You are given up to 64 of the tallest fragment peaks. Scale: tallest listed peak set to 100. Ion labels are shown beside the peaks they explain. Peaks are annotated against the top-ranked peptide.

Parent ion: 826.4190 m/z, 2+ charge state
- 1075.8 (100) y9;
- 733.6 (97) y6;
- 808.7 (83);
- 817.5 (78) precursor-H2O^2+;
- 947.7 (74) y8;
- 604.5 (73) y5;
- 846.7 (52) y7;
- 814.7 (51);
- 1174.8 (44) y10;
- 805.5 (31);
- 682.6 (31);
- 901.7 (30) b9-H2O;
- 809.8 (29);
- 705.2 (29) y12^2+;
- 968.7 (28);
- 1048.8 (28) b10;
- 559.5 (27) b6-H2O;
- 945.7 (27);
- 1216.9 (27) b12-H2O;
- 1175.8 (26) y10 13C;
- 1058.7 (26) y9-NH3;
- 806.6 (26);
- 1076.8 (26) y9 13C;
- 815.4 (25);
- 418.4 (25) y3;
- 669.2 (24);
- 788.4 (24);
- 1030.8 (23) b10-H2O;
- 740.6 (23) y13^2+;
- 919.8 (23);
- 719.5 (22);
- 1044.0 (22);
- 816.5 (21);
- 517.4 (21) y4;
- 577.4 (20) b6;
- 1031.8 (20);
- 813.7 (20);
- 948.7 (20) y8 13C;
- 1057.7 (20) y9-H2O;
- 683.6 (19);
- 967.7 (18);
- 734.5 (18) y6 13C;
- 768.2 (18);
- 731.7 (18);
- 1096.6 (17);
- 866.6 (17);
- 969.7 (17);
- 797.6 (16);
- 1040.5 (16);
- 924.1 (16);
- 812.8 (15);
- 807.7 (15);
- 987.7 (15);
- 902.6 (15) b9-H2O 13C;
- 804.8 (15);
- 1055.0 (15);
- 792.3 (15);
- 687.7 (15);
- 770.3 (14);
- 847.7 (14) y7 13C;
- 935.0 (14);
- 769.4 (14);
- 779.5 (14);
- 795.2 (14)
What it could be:
1. ATASFVQTLESVQDR [secure, 99%]
Elemental formula: C70H114N20O26; Error: +1.3 ppm; Matched intensity: 52%; Backbone bonds with an ion: 10 of 14; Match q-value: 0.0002

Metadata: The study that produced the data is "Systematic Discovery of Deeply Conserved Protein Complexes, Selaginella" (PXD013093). Organism of origin: Selaginella moellendorffii. The proteins underwent trypsin digestion. Acquisition instrument: Orbitrap Fusion Lumos. Low-resolution MS/MS; allow 0.5 m/z on fragment masses.